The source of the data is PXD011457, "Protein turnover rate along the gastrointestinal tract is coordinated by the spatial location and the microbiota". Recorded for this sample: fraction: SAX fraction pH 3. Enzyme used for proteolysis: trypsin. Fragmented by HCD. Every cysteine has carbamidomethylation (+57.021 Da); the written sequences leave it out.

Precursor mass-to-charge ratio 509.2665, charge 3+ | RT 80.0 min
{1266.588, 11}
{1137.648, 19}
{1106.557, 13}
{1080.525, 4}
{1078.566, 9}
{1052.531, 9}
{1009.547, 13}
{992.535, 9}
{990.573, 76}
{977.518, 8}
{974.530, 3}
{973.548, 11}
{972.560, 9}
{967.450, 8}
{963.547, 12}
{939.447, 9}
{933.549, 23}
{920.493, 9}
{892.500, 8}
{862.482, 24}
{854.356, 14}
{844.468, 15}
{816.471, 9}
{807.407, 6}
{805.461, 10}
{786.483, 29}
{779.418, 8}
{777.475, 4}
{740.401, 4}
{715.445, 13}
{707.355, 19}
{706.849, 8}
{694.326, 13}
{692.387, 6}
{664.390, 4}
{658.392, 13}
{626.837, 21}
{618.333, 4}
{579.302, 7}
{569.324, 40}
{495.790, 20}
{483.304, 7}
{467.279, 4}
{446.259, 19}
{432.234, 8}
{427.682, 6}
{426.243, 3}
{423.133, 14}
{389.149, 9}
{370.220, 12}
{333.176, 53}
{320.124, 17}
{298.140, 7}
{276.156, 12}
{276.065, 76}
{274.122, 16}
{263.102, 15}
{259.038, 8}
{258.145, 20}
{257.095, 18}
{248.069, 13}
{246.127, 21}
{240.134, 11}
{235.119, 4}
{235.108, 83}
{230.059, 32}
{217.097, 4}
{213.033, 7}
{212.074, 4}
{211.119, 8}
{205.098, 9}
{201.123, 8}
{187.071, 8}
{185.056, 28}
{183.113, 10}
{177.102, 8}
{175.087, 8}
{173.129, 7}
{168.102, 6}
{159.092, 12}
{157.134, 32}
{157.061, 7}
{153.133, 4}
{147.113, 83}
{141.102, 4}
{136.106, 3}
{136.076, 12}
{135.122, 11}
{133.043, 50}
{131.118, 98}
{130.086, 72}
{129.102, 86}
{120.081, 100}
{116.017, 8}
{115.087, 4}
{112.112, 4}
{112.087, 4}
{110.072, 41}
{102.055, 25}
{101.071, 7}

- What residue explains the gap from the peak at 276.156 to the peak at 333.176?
  The interval measures 57.020 and matches glycine (G), residue mass 57.021.

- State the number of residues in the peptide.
  Peptide length = 13 residues.

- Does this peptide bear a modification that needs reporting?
  No, there is none to report.

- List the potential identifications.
  LCDFGFARIIGEK, 99%

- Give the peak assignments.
  - y1 +K, 147.113
- y2 +E, 276.156
- y3 +G, 333.176
- y4 +I, 446.259
- y6 +RI, 715.445
- y7 +A, 786.483
- y8 +F, 933.549
- y8^2, 467.279
- y9 +G, 990.573
- y9^2, 495.790
- y10 +F, 1137.648
- y10^2, 569.324
- y11^2 +D, 626.837
- y12^2 +C, 706.849
- b2 +LC, 274.122
- b3 +D, 389.149
- b8, 967.450
- b9 +I, 1080.525
- y1-H2O, 129.102
- y1-NH3, 130.086
- y2-H2O, 258.145
- y9-H2O, 972.560
- y9-NH3, 973.548
- a2, 246.127
- a8, 939.447
- a9, 1052.531
- int. DFG, 320.124
- int. CDF, 423.133
- int. GFAR, 432.234
- imm. E, 102.055
- imm. R-NH3, 112.087
- imm. F, 120.081
- imm. C(cam), 133.043